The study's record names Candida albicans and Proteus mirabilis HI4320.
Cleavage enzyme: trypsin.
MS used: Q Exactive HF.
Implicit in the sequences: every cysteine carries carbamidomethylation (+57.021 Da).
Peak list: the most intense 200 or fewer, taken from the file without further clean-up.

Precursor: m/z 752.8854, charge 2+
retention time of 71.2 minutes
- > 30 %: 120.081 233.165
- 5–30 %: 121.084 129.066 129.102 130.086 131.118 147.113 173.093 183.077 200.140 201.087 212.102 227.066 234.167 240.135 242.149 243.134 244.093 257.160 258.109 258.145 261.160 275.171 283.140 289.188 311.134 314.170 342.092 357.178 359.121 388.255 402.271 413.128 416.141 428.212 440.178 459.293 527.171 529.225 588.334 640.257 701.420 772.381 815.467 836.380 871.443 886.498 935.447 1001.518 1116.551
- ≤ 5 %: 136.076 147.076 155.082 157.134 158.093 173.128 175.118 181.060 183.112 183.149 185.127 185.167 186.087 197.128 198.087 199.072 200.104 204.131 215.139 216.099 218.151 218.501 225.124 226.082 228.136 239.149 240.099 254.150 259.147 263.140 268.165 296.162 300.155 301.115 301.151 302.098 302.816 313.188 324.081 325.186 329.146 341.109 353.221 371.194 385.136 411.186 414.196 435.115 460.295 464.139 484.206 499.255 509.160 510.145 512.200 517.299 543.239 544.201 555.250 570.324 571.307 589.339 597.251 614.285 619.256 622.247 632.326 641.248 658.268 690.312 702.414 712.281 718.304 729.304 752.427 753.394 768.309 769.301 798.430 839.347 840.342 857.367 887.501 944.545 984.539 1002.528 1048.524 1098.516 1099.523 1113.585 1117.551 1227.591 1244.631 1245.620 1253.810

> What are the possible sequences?
FLQDDANIEAIQK
Probability: 99%

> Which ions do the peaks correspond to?
y1 at 147.113 | y2 at 275.171 | y3 at 388.255 | y4 at 459.293 | y5 at 588.334 | y6 at 701.420 | y7 at 815.467 | y8 at 886.498 | y9 at 1001.518 | y10 at 1116.551 | b2 at 261.160 | b6 at 690.312 | y1-H2O at 129.102 | y1-NH3 at 130.086 | y2-H2O at 257.160 | y2-NH3 at 258.145 | y5-H2O at 570.324 | y5-NH3 at 571.307 | y7-NH3 at 798.430 | y11-NH3 at 1227.591 | a2 at 233.165 | int AI-CO at 157.134 | int AN-CO at 158.093 | int AI at 185.127 | int AN at 186.087 | int NI-CO at 200.140 | int IE-CO at 215.139 | int QD-CO at 216.099 | int IE-H2O at 225.124 | int NI at 228.136 | int LQ at 242.149 | int IE at 243.134 | int QD at 244.093 | int IEA-H2O at 296.162 | int DAN at 301.115 | int DDA at 302.098 | int AIQ at 313.188 | int IEA at 314.170 | int LQD at 357.178 | int QDD at 359.121 | int DANI at 414.196 | int DDAN at 416.141 | int ANIE at 428.212 | imm F at 120.081 | imm F+i at 121.084 | a2+i at 234.167 | y2-NH3+i at 259.147 | y4+i at 460.295 | y5+i at 589.339 | y8+i at 887.501 | y9+i at 1002.528 | y10+i at 1117.551
Likely interfering peptide: EAGAELVGM(ox)DDLAAK (2+, m/z 753.36): b2 at 201.087 | y2 at 218.151 | b3 at 258.109 | y3 at 289.188 | b4 at 329.146 | y4 at 402.271 | y5 at 517.299 | y6 at 632.326 | y8 at 836.380 | y9 at 935.447